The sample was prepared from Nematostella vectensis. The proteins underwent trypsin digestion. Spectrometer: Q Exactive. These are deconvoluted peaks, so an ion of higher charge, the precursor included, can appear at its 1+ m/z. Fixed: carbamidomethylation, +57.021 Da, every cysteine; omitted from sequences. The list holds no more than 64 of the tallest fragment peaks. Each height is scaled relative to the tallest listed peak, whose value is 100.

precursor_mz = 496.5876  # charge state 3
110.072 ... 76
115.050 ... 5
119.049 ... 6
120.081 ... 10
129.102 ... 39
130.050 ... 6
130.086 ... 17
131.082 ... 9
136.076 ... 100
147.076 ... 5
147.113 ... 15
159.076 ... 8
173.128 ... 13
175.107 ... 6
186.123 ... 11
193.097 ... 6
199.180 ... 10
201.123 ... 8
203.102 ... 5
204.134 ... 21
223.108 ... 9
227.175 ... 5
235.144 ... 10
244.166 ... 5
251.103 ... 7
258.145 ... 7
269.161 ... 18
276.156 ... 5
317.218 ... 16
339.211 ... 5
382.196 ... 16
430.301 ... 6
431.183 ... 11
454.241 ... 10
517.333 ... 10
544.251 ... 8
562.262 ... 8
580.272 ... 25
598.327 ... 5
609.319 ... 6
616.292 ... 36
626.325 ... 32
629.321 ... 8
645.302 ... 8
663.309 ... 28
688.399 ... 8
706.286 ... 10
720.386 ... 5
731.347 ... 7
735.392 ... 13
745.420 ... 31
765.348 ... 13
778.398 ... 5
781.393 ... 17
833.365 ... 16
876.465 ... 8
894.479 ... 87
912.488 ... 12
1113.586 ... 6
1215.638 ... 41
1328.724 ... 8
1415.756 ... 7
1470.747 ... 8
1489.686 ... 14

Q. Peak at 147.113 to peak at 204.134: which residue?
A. The distance between the peaks is 57.021, which fits the residue mass of glycine (G), 57.021.

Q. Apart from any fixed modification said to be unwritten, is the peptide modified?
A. No, nothing to report.

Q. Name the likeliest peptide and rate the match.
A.
#1 KSYGSGYGGNSLLGK	99%

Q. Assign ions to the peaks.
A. 129.102 (y1-H2O) | 130.086 (y1-NH3) | 136.076 (immonium Y) | 147.113 (y1) | 186.123 (y2-H2O) | 204.134 (y2) | 317.218 (y3) | 430.301 (y4) | 517.333 (y5) | 562.262 (b6-H2O) | 580.272 (b6) | 688.399 (y7) | 745.420 (y8)

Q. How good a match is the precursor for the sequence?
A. Computed m/z 496.5878, giving -0.4 ppm error.

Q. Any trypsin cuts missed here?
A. Yes: after K1 (1 in all).

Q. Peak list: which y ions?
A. y1, y2, y3, y4, y5, y7 and y8.